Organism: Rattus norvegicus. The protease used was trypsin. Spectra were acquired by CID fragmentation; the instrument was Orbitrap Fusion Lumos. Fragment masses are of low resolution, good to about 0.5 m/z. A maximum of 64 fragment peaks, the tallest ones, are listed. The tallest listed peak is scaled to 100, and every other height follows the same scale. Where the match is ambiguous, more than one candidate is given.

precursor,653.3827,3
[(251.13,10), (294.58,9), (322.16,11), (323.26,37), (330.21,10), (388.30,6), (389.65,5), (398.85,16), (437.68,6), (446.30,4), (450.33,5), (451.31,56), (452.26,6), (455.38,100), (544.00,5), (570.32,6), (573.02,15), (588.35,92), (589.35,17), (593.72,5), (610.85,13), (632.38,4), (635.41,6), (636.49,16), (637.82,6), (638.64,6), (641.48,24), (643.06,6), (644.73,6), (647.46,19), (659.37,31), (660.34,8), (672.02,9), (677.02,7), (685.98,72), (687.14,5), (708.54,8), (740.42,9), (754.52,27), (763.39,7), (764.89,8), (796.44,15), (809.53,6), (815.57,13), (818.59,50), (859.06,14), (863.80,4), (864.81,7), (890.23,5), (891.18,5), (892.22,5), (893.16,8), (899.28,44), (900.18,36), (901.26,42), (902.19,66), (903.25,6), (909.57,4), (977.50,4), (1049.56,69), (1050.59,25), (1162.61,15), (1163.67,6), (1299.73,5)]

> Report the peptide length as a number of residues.
Residue count: 13.

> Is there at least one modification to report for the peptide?
Yes, list a TMTpro tag on the N-terminus and a TMTpro tag on K13.

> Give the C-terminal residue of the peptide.
Lysine, written K.

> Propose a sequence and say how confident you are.
[TMTpro]-GALSTLSDLHAHK[TMTpro]
How sure: very strong

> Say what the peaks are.
y5^2+ (455.38) | y2 (588.35) | b11^2+ (685.98) | b8 (1049.56) | y1 (451.31) | y3 (659.37) | b12^2+ or y11-H2O^2+ (754.52) | b8 isotope (1050.59) | b10-H2O^2+ or y3-H2O (641.48) | prec-H2O^3+ (647.46) | y2 isotope (589.35) | y4^2+ (398.85) | y4 (796.44) | b9-H2O^2+ (573.02) | b9 (1162.61) | y3^2+ (330.21) | y2^2+ (294.58) | y3 isotope (660.34) | b11-H2O^2+ (677.02) | y11^2+ (763.39) | y1 isotope (452.26) | b9 isotope (1163.67) | y2-H2O (570.32) | b10 (1299.73) | y5 (909.57)

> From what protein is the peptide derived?
Hemoglobin subunit alpha-1/2 (Hba1, P01946), residues 79 to 91; the same sequence is also encoded elsewhere (other genes: 4).

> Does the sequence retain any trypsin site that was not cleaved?
Missed sites: 0.